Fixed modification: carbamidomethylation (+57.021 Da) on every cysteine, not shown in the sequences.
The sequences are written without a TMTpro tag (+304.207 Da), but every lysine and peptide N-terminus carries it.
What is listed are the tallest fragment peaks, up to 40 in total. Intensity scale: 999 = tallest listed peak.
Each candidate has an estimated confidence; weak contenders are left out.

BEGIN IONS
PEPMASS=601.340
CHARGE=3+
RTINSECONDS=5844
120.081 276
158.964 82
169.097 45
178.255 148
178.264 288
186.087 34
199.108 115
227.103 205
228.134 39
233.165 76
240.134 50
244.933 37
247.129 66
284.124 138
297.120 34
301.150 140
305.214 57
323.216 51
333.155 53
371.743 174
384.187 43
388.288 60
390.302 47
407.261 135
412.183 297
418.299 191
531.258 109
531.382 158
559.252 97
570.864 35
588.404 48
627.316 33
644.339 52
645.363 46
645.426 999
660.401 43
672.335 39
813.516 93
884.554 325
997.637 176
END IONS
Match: ILNPAAIPEGQFID, 99%
Mods: only the fixed ones
Elemental formula: C77[13C]7H133N17[15N]2O24
Monoisotopic mass: 1800.9946 Da
Intensity explained: 68%
Neutral mass: 1800.998 Da
Stretches of unproven order: P4-A5, P8-F12, I13-D14
Interpreted peaks:
ion	m/z
Imm-F	120.081
int PA	169.097
int GQ	186.087
int PE-CO	199.108
int PE	227.103
int LN	228.134
int PAA	240.134
y2	247.129
int PEG	284.124
intact tag	305.214
int GQF	333.155
a1	390.302
int PEGQ	412.183
b1	418.299
b2	531.382
int PEGQF	559.252
b3	645.426
int PEGQFI	672.335
b5	813.516
b6	884.554
b7	997.637

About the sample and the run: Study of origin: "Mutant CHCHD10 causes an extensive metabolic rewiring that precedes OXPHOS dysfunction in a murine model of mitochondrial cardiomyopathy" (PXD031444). The sample is from Mus musculus. Conditions of this sample: material: heart. Digestion protease: trypsin. How were the spectra acquired? On Orbitrap Fusion Lumos, using HCD.